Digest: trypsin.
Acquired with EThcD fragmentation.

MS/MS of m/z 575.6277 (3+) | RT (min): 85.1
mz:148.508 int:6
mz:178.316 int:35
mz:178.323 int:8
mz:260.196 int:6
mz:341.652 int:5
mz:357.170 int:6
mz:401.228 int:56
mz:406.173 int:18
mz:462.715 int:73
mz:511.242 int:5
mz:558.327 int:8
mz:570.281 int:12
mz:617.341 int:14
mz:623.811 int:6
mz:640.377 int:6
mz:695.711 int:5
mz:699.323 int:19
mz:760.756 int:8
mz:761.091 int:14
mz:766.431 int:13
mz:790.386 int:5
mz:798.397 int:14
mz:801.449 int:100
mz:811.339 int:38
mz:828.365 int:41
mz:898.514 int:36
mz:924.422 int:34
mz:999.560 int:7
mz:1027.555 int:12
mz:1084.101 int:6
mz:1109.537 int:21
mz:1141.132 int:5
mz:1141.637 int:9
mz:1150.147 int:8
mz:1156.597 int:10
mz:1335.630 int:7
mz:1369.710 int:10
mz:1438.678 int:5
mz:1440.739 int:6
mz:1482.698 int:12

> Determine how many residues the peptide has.
Residue count: 15.

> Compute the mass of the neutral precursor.
It comes to 1723.861 Da, via (m/z − 1.00728) × 3.

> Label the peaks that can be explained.
  801.449 y7
  462.715 b8^2
  401.228 y7^2
  828.365 c7
  811.339 b7
  898.514 z8
  924.422 b8
  1109.537 c10
  699.323 c6
  406.173 b7^2
  798.397 c14^2
  617.341 z5
  1482.698 c13
  570.281 c5
  1027.555 z9
  1369.710 z12
  1156.597 z10
  1335.630 c12
  1440.739 z13
  357.170 c3
  260.196 y2
  511.242 b9^2
  341.652 b6^2

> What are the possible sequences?
HMANVEELPAEPFLK
How sure: 99%
Also possible: n/a